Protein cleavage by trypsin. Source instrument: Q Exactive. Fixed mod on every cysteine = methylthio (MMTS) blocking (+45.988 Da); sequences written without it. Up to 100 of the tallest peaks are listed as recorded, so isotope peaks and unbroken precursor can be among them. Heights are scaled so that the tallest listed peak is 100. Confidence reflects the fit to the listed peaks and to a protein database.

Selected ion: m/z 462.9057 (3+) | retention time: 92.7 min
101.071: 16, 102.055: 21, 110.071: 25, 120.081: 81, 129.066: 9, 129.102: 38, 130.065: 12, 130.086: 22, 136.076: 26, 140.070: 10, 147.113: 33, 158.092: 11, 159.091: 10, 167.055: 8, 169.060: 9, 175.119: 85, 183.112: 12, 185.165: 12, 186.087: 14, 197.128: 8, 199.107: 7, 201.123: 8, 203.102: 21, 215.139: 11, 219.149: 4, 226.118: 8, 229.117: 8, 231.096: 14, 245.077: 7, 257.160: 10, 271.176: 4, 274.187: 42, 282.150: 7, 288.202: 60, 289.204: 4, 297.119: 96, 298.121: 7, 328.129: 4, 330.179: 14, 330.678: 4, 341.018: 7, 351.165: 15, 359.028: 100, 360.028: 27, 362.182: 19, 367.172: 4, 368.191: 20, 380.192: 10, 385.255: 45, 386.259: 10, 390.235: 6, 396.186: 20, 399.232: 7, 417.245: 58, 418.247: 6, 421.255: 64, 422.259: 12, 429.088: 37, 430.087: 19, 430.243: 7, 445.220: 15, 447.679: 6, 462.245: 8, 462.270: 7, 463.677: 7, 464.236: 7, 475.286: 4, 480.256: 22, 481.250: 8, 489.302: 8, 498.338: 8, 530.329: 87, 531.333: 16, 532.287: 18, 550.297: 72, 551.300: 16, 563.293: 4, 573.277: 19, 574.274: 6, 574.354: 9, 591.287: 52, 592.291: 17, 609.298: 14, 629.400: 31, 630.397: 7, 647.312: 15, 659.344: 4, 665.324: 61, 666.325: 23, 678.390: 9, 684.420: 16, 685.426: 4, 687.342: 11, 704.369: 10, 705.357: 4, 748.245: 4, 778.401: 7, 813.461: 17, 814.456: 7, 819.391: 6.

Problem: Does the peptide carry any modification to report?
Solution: None.

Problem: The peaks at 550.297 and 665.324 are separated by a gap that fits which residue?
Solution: They sit 115.027 apart, and that matches aspartate (D) (residue mass 115.027).

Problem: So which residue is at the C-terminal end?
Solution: Arginine, i.e. R.

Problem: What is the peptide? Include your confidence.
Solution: EIHTQLDEFVR
Assignment confidence: near certain
Runners-up: -

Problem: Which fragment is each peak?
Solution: y1 at 175.119 | y2 at 274.187 | y3 at 421.255 | y4 at 550.297 | y5 at 665.324 | y6 at 778.401 | b3 at 380.192 | b5 at 609.298 | y1-NH3 at 158.092 | y2-NH3 at 257.160 | y4-H2O at 532.287 | y5-H2O at 647.312 | y7-NH3++ at 445.220 | b3-H2O at 362.182 | b5-H2O at 591.287 | b6-H2O at 704.369 | b6-NH3 at 705.357 | b7-H2O at 819.391 | a1 at 102.055 | a2 at 215.139 | internal HTQ at 367.172 | internal IHTQ at 480.256 | imm Q at 101.071 | imm H at 110.071 | imm F at 120.081 | y3 iso1 at 422.259 | y4 iso1 at 551.300 | b5-H2O iso1 at 592.291 | y5 iso1 at 666.325

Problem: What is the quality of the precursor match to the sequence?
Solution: The calculated value is m/z 462.9053, and the resulting error is +1.0 ppm.

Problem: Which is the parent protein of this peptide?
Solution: AP-1 accessory protein LAA1 (LAA1, P39526), residues 47 to 57.